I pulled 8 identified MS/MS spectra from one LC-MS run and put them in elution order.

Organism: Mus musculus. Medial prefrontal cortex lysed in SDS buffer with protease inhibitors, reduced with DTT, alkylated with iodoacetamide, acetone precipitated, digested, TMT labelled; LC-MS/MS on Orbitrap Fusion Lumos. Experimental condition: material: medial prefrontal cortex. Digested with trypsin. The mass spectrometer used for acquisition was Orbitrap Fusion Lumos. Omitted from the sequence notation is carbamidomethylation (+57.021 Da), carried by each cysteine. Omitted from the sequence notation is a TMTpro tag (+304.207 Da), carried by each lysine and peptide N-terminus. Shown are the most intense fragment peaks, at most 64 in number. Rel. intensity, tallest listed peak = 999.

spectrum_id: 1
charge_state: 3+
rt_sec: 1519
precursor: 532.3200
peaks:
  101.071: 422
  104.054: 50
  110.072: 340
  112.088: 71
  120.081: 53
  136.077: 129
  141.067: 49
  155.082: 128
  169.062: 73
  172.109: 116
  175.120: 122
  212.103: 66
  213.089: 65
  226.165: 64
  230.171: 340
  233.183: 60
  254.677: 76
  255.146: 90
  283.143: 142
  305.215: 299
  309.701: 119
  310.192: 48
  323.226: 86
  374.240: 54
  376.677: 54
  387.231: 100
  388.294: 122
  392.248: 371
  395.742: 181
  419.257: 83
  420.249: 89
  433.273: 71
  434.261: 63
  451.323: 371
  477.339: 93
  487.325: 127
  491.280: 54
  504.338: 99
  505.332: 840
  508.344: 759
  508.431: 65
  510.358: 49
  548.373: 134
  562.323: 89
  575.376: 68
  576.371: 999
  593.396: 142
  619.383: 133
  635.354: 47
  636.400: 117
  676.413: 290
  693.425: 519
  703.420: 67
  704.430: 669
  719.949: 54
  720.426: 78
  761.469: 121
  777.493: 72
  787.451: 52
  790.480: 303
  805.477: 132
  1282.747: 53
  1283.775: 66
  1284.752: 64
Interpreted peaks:
| m/z | ion |
|---|---|
| 576.371 | b3 |
| 505.332 | b2 |
| 508.344 | y2 |
| 704.430 | b4 |
| 693.425 | y4 |
| 101.071 | imm(Q) |
| 392.248 | b1 |
| 451.323 | y1 |
| 790.480 | y5 |
| 305.215 | tag ion |
| 395.742 | y5²⁺ |
| 283.143 | PGQ internal |
| 548.373 | a3 |
| 619.383 | y3-NH3 |
| 805.477 | b5 |
| 155.082 | PG internal |
| 487.325 | b2-H2O |
| 636.400 | y3 |
| 387.231 | y5-NH3²⁺ |
| 477.339 | a2 |
| 254.677 | y2²⁺ |
| 226.165 | y1²⁺ |
| 310.192 | y3-NH3²⁺ |
Assignment: SLAQTPGQGK
Probability correct: 0.99
Calculated monoisotopic mass: 1593.9336 Da | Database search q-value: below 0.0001 | Species: Mus musculus

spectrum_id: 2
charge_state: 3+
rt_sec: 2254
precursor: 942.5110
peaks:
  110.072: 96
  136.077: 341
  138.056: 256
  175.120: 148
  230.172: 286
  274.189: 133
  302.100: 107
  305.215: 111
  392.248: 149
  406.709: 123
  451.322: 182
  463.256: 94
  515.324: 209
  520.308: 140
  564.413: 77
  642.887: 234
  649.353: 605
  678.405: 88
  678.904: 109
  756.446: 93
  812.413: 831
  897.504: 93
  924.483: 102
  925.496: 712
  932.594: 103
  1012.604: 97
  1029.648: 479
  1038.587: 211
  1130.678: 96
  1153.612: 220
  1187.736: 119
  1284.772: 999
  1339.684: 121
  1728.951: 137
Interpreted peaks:
| m/z | ion |
|---|---|
| 1284.772 | y9 |
| 812.413 | b4 |
| 925.496 | b5 |
| 649.353 | b3 |
| 1029.648 | y6 |
| 136.077 | imm(Y) |
| 642.887 | y9²⁺ |
| 1153.612 | b7 |
| 1038.587 | b6 |
| 515.324 | y6²⁺ |
| 392.248 | b1 |
| 175.120 | y1 |
| 520.308 | b2 |
| 274.189 | y2 |
| 1339.684 | b9 |
| 305.215 | tag ion |
| 678.904 | y10²⁺ M+1 |
| 302.100 | DEG internal |
| 932.594 | y5 |
| 1012.604 | y6-NH3 |
| 1130.678 | y7 |
| 897.504 | a5 |
| 678.405 | y10²⁺ |
Assignment: SQEYLLDEGMAPGTPPKEVR
Probability correct: 0.99
Calculated monoisotopic mass: 2824.4926 Da | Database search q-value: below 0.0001 | Species: Mus musculus

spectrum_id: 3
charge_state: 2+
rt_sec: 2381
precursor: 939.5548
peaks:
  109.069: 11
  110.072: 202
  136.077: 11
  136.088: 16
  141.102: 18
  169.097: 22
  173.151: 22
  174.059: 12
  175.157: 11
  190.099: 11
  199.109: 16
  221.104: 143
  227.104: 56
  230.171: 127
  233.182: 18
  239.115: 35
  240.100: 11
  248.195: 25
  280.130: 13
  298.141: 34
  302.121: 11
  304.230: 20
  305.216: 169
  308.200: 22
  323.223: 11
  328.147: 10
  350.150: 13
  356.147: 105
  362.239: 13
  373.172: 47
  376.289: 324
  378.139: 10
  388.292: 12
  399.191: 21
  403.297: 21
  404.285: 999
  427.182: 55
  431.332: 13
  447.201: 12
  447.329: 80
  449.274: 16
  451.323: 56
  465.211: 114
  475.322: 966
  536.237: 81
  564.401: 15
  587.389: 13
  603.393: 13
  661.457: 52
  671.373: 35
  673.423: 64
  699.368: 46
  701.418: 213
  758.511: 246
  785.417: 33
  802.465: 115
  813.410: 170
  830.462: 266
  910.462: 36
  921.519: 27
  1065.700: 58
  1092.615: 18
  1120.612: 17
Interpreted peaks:
| m/z | ion |
|---|---|
| 758.511 | y4 |
| 813.410 | b5 |
| 305.216 | tag ion |
| 1065.700 | y7 |
| 451.323 | y1 |
| 661.457 | y3 |
| 699.368 | b4 |
| 910.462 | b6 |
| 671.373 | a4 |
| 785.417 | a5 |
| 1120.612 | b8 |
| 449.274 | b2 |
| 564.401 | y2 |
| 362.239 | b1 |
| 136.077 | imm(Y) |
Assignment: GSSYNPPLPPLK
Probability correct: 0.90
Calculated monoisotopic mass: 1877.0908 Da | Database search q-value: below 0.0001 | Species: Mus musculus

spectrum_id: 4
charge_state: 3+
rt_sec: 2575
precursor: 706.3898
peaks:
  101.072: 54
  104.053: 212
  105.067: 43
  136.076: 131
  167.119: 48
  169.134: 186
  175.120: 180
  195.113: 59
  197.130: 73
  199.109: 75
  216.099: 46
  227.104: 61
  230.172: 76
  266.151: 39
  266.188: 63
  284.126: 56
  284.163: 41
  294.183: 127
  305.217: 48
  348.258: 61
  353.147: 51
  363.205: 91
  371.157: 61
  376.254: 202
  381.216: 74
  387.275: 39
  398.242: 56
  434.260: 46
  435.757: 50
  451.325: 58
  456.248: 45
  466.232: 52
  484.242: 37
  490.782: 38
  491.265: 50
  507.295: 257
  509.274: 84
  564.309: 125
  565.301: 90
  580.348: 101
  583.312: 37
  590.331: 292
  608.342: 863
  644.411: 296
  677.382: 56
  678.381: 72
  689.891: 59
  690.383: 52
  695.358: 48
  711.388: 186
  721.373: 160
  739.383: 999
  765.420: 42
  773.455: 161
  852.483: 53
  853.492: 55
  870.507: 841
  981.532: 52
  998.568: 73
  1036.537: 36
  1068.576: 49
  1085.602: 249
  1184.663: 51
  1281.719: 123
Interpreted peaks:
| m/z | ion |
|---|---|
| 739.383 | b4 |
| 608.342 | b3 |
| 870.507 | y8 |
| 644.411 | y6 |
| 590.331 | b3-H2O |
| 507.295 | b2 |
| 1085.602 | y10 |
| 104.053 | imm(M) |
| 376.254 | b1 |
| 711.388 | a4 |
| 169.134 | PV-CO internal |
| 175.120 | y1 |
| 773.455 | y7 |
| 721.373 | b4-H2O |
| 294.183 | PPV internal |
| 1281.719 | y12 |
| 580.348 | a3 |
| 509.274 | PPVSQ internal |
| 199.109 | PE-CO internal |
| 381.216 | PPVS internal |
| 197.130 | PV internal |
| 998.568 | y9 |
| 348.258 | a1 |
| 227.104 | PE internal |
| 371.157 | PEGS internal |
| 689.891 | y13²⁺ |
| 195.113 | PP internal |
| 284.126 | PEG internal |
| 101.072 | imm(Q) |
| 981.532 | y9-NH3 |
| 1184.663 | y11 |
| 435.757 | y8²⁺ |
| 1068.576 | y10-NH3 |
| 305.217 | tag ion |
| 167.119 | PP-CO internal |
| 216.099 | SQ internal |
| 284.163 | PVS internal |
| 266.151 | PVS-H2O internal |
| 387.275 | y3 |
| 490.782 | y9-H2O²⁺ |
| 484.242 | PEGSI internal |
| 583.312 | PEGSIV internal |
Assignment: AMTMPPVSQPEGSIVLR
Probability correct: 0.99
Calculated monoisotopic mass: 2116.1345 Da | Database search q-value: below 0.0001 | Species: Mus musculus

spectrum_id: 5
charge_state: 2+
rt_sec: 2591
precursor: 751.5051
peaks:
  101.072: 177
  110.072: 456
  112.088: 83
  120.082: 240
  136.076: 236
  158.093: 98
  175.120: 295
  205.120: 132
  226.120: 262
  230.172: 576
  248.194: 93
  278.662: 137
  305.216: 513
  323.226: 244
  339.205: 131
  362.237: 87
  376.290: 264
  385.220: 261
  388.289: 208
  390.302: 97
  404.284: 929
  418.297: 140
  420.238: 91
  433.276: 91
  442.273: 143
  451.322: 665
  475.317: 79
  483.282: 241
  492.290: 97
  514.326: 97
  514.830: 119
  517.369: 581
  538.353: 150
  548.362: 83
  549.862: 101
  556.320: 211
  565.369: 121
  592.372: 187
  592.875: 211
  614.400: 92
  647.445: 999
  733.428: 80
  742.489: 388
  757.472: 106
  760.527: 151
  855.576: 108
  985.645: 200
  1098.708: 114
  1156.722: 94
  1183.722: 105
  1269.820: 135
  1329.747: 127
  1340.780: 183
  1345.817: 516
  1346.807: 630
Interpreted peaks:
| m/z | ion |
|---|---|
| 647.445 | y3 |
| 404.284 | b1 |
| 451.322 | y1 |
| 517.369 | b2 |
| 305.216 | tag ion |
| 742.489 | b4 |
| 376.290 | a1 |
| 985.645 | y6 |
| 101.072 | imm(Q) |
| 760.527 | y4 |
| 339.205 | LPQ internal |
| 1098.708 | y7 |
| 855.576 | b5 |
| 549.862 | y7²⁺ |
Assignment: VLPQIPVK
Probability correct: 0.95
Calculated monoisotopic mass: 1500.9889 Da | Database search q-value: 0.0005 | Species: Mus musculus

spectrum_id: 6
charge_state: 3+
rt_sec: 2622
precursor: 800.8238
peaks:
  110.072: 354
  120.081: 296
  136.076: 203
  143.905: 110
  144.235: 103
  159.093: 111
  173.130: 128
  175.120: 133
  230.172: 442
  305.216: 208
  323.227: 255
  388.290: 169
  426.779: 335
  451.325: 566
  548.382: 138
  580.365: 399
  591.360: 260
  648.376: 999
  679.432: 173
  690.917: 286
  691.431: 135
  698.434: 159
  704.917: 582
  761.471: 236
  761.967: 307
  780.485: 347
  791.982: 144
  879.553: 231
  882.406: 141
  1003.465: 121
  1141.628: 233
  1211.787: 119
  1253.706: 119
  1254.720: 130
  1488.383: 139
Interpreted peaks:
| m/z | ion |
|---|---|
| 648.376 | b6²⁺ |
| 704.917 | b7²⁺ |
| 451.325 | y1 |
| 580.365 | y2 |
| 780.485 | y4 |
| 426.779 | b2²⁺ |
| 761.967 | b8²⁺ M+1 |
| 591.360 | b5²⁺ |
| 761.471 | b8²⁺ |
| 879.553 | y5 |
| 305.216 | tag ion |
| 679.432 | y3 |
Assignment: KDLSENLLVTVEK
Probability correct: 0.99
Calculated monoisotopic mass: 2399.4457 Da | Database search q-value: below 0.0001 | Species: Mus musculus

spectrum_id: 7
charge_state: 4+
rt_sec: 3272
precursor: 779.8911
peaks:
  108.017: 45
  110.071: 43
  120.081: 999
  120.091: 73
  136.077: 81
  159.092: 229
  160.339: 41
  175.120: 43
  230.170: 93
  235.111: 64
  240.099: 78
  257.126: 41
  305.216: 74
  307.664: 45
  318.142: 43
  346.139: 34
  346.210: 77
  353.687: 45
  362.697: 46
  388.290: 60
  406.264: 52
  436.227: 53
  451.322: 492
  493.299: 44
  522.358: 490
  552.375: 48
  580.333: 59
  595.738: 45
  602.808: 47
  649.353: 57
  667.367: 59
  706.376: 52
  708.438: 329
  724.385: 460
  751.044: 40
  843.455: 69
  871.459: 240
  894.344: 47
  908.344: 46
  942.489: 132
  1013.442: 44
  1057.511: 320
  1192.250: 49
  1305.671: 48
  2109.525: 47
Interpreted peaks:
| m/z | ion |
|---|---|
| 120.081 | imm(F) |
| 451.322 | y1 |
| 522.358 | y2 |
| 724.385 | b5 |
| 708.438 | y3 |
| 1057.511 | b8 |
| 871.459 | b6 |
| 159.092 | imm(W) |
| 942.489 | b7 |
| 346.210 | y3-NH3²⁺ |
| 305.216 | tag ion |
| 843.455 | a6 |
| 235.111 | SF internal |
| 580.333 | b3 |
| 667.367 | b4 |
| 649.353 | b4-H2O |
| 706.376 | b5-H2O |
| 406.264 | b1 |
| 493.299 | b2 |
| 257.126 | QQ internal |
Assignment: TSSSGFADFTSFGNEEQQLAWAK
Probability correct: 0.90
Calculated monoisotopic mass: 3115.5384 Da | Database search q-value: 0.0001 | Species: Mus musculus

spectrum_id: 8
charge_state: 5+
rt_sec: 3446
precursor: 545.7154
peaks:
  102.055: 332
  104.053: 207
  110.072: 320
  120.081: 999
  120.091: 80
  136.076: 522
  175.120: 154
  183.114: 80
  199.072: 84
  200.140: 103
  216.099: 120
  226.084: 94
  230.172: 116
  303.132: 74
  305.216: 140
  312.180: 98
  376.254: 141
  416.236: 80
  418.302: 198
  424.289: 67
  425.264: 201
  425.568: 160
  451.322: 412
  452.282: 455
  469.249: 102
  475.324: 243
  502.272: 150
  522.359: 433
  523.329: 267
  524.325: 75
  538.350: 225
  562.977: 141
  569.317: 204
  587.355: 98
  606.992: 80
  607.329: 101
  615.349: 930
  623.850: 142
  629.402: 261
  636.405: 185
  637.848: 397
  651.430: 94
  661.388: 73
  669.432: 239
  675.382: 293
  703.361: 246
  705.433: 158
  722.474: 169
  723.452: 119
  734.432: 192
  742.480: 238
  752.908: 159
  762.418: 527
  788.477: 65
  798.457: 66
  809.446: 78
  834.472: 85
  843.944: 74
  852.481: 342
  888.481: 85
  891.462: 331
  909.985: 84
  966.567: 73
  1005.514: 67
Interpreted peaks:
| m/z | ion |
|---|---|
| 637.848 | b8²⁺ |
| 102.055 | imm(E) |
| 110.072 | imm(H) |
| 538.350 | y4 |
| 104.053 | imm(M) |
| 569.317 | b7²⁺ |
| 425.264 | y3 |
| 722.474 | y6 |
| 425.568 | b8³⁺ |
| 752.908 | b10²⁺ |
| 175.120 | y1 |
| 502.272 | b10³⁺ |
| 305.216 | tag ion |
| 469.249 | b9³⁺ |
| 607.329 | b13³⁺ M+1 |
| 312.180 | y2 |
| 651.430 | y5 |
| 909.985 | b13²⁺ |
| 606.992 | b13³⁺ |
| 809.446 | b11²⁺ |
| 661.388 | b3 |
Assignment: EINHPELHMVLSNLAAILIHR
Probability correct: 0.98
Calculated monoisotopic mass: 2723.5230 Da | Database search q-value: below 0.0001 | Species: Mus musculus